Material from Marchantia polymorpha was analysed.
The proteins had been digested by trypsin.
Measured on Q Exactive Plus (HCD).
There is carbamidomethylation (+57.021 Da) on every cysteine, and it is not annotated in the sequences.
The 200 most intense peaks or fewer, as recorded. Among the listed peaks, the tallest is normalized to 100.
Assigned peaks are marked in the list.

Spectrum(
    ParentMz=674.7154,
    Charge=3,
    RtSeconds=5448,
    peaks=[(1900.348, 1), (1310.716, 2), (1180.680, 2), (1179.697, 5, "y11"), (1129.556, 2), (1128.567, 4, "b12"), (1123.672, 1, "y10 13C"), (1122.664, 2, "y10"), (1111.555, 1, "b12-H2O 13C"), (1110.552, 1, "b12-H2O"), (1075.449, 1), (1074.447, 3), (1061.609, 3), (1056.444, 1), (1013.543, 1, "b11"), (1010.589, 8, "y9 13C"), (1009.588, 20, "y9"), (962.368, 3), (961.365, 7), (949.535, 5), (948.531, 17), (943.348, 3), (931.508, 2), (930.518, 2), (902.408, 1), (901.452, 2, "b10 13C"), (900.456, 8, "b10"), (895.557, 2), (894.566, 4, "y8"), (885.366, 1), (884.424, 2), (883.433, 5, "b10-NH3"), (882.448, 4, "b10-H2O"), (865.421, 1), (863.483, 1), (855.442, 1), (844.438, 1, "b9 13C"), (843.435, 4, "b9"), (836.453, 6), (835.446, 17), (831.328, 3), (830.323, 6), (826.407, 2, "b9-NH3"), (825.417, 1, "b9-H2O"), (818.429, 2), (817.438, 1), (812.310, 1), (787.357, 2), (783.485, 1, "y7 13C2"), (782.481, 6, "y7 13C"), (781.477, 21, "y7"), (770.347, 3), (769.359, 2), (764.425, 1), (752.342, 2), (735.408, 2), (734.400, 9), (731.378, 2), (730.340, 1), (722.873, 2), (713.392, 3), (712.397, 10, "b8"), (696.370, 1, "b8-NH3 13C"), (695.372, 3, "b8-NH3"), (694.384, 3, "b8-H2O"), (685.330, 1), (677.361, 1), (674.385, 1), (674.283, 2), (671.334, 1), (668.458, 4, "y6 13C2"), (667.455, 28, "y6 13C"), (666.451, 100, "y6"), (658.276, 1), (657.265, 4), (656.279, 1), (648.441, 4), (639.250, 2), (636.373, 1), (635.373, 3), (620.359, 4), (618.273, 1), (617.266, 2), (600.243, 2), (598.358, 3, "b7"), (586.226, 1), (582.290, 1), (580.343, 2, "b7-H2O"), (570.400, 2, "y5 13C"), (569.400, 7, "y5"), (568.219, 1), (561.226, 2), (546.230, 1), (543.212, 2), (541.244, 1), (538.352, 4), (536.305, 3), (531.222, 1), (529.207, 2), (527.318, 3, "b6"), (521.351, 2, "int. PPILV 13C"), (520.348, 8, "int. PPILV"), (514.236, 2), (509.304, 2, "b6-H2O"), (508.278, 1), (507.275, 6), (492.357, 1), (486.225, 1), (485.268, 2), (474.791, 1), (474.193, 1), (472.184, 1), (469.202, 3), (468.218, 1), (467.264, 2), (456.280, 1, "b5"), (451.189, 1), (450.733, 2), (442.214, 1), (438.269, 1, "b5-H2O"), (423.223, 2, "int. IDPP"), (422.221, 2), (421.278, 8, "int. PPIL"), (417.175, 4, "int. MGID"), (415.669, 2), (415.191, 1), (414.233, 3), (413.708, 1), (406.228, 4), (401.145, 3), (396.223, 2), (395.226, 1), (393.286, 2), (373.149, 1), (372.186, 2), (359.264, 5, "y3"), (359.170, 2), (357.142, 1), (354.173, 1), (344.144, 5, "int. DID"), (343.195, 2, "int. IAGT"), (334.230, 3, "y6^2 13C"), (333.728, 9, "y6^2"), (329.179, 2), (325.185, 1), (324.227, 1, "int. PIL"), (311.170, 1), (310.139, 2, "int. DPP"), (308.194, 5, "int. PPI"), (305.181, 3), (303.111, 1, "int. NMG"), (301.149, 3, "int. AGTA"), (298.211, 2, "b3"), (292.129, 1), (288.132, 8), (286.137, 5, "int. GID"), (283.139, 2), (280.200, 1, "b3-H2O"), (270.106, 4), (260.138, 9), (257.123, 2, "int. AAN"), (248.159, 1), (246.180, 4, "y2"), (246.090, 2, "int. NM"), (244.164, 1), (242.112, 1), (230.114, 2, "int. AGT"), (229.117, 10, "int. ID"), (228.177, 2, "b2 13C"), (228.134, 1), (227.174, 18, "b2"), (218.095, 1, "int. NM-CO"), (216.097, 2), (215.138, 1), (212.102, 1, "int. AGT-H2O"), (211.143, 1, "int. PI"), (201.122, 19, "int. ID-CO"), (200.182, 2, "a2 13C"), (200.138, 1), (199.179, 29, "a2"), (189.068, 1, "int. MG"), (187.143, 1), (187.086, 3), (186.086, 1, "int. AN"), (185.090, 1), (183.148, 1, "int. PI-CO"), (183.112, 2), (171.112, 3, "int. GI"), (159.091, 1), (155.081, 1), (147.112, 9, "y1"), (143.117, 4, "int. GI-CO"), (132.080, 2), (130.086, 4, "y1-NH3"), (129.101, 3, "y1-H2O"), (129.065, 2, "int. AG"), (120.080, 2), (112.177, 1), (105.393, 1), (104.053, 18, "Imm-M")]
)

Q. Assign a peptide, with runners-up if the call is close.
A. IIAGTAANMGIDIDPPILVK (99%)